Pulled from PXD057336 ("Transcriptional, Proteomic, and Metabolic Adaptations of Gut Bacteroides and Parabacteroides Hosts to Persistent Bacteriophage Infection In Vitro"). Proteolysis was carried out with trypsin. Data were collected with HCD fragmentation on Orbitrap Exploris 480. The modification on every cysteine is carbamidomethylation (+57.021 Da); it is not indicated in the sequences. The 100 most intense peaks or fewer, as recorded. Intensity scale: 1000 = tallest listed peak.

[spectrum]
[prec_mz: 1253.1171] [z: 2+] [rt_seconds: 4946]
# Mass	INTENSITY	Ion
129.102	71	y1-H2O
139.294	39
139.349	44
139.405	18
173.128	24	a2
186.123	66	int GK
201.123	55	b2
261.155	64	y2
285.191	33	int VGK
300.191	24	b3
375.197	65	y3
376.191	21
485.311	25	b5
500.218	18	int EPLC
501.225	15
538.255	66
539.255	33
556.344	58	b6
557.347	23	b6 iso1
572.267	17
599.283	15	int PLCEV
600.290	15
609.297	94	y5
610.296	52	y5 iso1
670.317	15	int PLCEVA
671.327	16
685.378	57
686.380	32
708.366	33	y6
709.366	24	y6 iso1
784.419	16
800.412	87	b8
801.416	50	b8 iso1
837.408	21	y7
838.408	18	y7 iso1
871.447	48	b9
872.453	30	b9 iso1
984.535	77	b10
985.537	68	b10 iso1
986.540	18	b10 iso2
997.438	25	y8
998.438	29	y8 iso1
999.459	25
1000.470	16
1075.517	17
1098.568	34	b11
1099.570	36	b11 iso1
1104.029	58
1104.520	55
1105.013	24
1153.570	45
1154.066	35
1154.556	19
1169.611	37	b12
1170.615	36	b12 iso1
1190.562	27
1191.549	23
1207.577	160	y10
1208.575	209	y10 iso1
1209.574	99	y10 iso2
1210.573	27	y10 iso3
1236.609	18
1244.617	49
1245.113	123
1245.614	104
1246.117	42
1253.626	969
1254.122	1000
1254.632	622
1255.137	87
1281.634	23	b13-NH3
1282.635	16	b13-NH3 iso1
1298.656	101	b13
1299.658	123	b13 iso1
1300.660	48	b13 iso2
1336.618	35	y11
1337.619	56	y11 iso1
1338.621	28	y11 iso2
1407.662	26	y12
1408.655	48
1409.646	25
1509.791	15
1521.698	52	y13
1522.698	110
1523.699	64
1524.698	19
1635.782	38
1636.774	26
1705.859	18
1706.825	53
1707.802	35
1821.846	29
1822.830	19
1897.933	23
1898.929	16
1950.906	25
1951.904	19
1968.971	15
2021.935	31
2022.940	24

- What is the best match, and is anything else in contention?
  SLVGKAEDAINAEPLCEVAYNNK (prob. 99%)

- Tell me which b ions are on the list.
  b2, b3, b5, b6, b8, b9, b10, b11, b12 and b13.

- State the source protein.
  DUF4988 domain-containing protein (DWX27_08200, A0A412P9Z9, Bacteroides intestinalis), residues 370 to 392 (shared; other genes: 2).

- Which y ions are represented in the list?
  y2, y3, y5, y6, y7, y8, y10, y11, y12 and y13.